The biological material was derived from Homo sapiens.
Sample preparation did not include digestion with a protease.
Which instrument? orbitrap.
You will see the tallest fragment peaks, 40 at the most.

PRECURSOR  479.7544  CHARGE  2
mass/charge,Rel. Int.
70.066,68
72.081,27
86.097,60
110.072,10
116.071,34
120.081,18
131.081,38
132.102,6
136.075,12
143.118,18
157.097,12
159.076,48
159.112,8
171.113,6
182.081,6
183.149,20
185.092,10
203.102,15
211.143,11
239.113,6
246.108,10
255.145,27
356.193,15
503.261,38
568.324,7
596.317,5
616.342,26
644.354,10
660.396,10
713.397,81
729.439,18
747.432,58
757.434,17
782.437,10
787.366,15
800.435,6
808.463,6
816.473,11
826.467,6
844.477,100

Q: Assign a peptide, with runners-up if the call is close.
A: SASPIFTHV (0.99)

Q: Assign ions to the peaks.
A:
- P immonium, 70.066
- V immonium, 72.081
- L/I immonium, 86.097
- H immonium, 110.072
- F immonium, 120.081
- a2, 131.081
- internal-SP-28, 157.097
- b2, 159.076
- internal-PI-28, 183.149
- internal-SP, 185.092
- internal-PI, 211.143
- internal-TH, 239.113
- b3, 246.108
- y2, 255.145
- y3, 356.193
- y4, 503.261
- internal-PIFTH, 596.317
- y5, 616.342
- y6, 713.397
- y7, 800.435

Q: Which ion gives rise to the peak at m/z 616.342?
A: The ion at m/z 616.342 is y5, corresponding to the last 5 residues (IFTHV), charge 1+.

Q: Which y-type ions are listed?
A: y2, y3, y4, y5, y6 and y7.